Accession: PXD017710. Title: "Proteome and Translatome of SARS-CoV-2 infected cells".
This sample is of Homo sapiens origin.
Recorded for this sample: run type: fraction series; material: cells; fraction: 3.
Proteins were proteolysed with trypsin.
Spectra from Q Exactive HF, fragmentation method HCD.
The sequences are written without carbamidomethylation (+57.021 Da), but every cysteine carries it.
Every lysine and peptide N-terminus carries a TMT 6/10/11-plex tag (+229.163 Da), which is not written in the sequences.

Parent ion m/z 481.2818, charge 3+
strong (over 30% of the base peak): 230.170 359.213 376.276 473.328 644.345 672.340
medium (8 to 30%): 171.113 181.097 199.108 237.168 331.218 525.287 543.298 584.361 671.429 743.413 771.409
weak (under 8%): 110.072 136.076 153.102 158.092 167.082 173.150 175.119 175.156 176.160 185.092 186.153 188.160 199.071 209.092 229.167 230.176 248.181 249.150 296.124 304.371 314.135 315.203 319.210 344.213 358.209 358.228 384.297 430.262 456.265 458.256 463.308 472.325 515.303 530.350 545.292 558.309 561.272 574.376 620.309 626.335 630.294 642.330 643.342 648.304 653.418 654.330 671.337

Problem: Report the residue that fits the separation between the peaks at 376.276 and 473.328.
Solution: The difference is 97.052, which corresponds to proline (P), residue mass 97.053.

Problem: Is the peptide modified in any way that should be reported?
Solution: None to report.

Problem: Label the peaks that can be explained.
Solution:
  167.082 internal PS-H2O
  171.113 internal PT-CO
  181.097 internal PT-H2O
  185.092 internal PS
  199.108 internal PT
  230.170 cleaved tag
  237.168 y2 2+
  296.124 internal PSE-H2O
  314.135 internal PSE
  331.218 a1
  359.213 b1
  376.276 y1
  456.265 b2
  473.328 y2
  515.303 a3
  525.287 b3-H2O
  543.298 b3
  574.376 y3
  644.345 a4
  653.418 y4-H2O
  654.330 b4-H2O
  671.429 y4
  672.340 b4
  743.413 a5
  771.409 b5

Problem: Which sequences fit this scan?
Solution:
* EPSEVPTPK (0.99)

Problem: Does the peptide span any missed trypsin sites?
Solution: No, none.

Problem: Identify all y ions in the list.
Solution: y1, y2, y3 and y4.

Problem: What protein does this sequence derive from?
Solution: High mobility group protein HMG-I/HMG-Y (HMGA1, P17096), residues 47 to 55.

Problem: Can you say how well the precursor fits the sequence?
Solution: m/z calculated: 481.2816. Resulting error: +0.4 ppm.